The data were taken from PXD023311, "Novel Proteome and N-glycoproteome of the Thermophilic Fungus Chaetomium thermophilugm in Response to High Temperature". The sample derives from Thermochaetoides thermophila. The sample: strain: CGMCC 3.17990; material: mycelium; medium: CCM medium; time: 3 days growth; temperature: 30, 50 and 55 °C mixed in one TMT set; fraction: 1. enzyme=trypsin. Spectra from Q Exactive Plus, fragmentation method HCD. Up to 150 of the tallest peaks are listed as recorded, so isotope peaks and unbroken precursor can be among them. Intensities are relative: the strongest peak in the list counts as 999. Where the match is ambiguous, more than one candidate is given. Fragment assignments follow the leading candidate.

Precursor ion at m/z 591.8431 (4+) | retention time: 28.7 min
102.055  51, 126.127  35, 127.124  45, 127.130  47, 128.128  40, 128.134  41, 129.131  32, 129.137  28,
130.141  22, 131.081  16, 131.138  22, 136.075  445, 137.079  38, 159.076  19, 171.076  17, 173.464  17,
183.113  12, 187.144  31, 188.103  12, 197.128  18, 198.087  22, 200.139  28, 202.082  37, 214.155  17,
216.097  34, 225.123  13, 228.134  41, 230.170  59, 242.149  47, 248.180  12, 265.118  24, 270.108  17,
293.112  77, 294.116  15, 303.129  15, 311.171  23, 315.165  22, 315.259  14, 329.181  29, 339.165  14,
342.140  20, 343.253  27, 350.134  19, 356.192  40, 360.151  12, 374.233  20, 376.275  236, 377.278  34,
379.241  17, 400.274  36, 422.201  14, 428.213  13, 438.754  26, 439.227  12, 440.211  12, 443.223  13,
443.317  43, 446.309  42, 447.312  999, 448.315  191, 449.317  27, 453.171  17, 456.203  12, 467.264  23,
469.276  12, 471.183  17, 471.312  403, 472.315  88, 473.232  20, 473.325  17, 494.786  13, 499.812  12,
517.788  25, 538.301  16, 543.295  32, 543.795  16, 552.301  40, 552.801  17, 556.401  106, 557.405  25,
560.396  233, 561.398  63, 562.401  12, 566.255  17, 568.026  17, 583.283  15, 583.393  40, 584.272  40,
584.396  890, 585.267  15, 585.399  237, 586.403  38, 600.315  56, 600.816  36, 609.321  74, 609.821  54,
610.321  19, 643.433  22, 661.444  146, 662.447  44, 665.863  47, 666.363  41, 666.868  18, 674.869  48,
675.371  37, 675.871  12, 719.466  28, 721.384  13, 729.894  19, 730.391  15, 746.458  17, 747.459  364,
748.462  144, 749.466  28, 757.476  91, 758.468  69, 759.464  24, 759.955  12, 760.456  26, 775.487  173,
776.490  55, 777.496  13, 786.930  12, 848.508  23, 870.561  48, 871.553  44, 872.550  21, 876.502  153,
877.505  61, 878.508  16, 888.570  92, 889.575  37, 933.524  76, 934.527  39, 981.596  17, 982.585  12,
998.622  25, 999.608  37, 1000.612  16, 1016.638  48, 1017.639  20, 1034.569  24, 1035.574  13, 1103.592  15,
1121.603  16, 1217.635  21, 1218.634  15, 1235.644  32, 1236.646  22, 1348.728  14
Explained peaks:
  102.055 Imm-E
  126.127 reporter
  127.124 reporter
  127.130 reporter
  128.128 reporter
  128.134 reporter
  129.131 reporter
  129.137 reporter
  130.141 reporter
  131.081 internal-GT-CO
  131.138 reporter
  136.075 Imm-Y
  137.079 Imm-Y 13C
  159.076 internal-GT
  188.103 internal-NT-CO
  198.087 internal-NT-H2O
  200.139 internal-NI-CO
  202.082 internal-SN
  214.155 internal-IQ-CO
  216.097 internal-NT
  228.134 internal-NI
  230.170 cleaved tag
  242.149 internal-IQ
  265.118 internal-YE-CO
  293.112 internal-YE
  294.116 internal-YE 13C
  303.129 internal-TSN
  311.171 internal-LNT-H2O
  315.165 internal-SNI
  315.259 a1
  329.181 internal-LNT
  343.253 b1
  350.134 internal-YEG
  356.192 internal-NIQ
  360.151 internal-GTSN
  376.275 y1
  377.278 y1 13C
  379.241 y5-H2O++
  400.274 b2
  443.223 internal-SNIQ
  443.317 a3
  447.312 y2
  448.315 y2 13C
  449.317 y2 13C2
  469.276 internal-NIQL
  471.312 b3
  472.315 b3 13C
  499.812 y7-H2O++
  556.401 a4
  557.405 a4 13C
  560.396 y3
  561.398 y3 13C
  562.401 y3 13C2
  584.396 b4
  585.399 b4 13C
  586.403 b4 13C2
  643.433 y4-H2O
  661.444 y4
  662.447 y4 13C
  719.466 a5
  747.459 b5
  748.462 b5 13C
  749.466 b5 13C2
  757.476 y5-H2O
  775.487 y5
  776.490 y5 13C
  777.496 y5 13C2
  848.508 a6
  870.561 y6-H2O
  876.502 b6
  877.505 b6 13C
  878.508 b6 13C2
  888.570 y6
  889.575 y6 13C
  933.524 b7
  934.527 b7 13C
  998.622 y7-H2O
  999.608 y7-NH3
  1000.612 y7-NH3 13C
  1016.638 y7
  1017.639 y7 13C
  1034.569 b8
  1035.574 b8 13C
  1103.592 b9-H2O
  1121.603 b9
  1217.635 b10-H2O
  1218.634 b10-H2O 13C
  1235.644 b10
  1236.646 b10 13C
  1348.728 b11
Potential peptides:
* [TMT6plex]-IGAIYEGTSNIQLNTIAK[TMT6plex] [confident, 99%]
Chemical formula: C100[13C]8H180N24[15N]2O32 | Monoisotopic mass: 2363.3466 Da | Mass error: -1.4 ppm | Explained intensity: 83% | Backbone bonds with an ion: 17 of 17 | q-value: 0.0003 | Taxon: Chaetomium thermophilum | Observed mass: 2363.343 Da | Order taken from the database: none